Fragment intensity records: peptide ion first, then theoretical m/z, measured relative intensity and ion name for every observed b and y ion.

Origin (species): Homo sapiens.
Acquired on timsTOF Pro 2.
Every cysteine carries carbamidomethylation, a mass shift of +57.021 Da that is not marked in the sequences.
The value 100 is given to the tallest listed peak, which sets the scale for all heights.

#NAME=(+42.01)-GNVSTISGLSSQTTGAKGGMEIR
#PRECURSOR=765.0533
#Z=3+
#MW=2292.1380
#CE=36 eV
           mass/charge  RelativeIntensity [%]                  label
               313.151                     97                     b3
               400.183                     78                     b4
               501.230                     18                     b5
               510.269                     57                  y10++
               844.926                     38                  b18++
               873.437                     63                  b19++
               896.965                     90                  y18++
               947.489                     82                  y19++
               991.005                     87                  y20++
              1040.539                     97                  y21++
              1060.020                     17                  b22++
              1592.806                    100                    y16

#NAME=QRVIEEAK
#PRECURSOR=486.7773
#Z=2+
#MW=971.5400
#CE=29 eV
           mass/charge  RelativeIntensity [%]                  label
               218.150                     38                     y2
               285.167                     22                     b2
               476.235                     67                     y4
               497.319                     40                     b4
               589.319                     28                     y5
               626.362                     55                     b5
               688.388                     34                     y6
               755.405                    100                     b6
               826.442                     41                     b7

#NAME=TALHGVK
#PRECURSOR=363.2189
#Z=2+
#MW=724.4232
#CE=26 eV
           mass/charge  RelativeIntensity [%]                  label
               303.203                     67                     y3
               423.235                     72                     b4
               440.262                    100                     y4
               480.257                     97                     b5
               553.346                     57                     y5
               624.383                     84                     y6

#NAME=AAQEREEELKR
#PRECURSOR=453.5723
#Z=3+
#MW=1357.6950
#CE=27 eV
           mass/charge  RelativeIntensity [%]                  label
               303.214                      9                     y2
               402.217                     20                   y6++
               416.298                     23                     y3
               480.267                     26                   y7++
               544.788                     36                   y8++
               545.341                     12                     y4
               556.284                      6                     b5
               592.799                      9                  b10++
               608.818                    100                   y9++
               644.336                     88                  y10++
               674.383                     29                     y5
               685.326                      3                     b6
               803.426                     13                     y6
               814.369                      7                     b7
               943.412                      8                     b8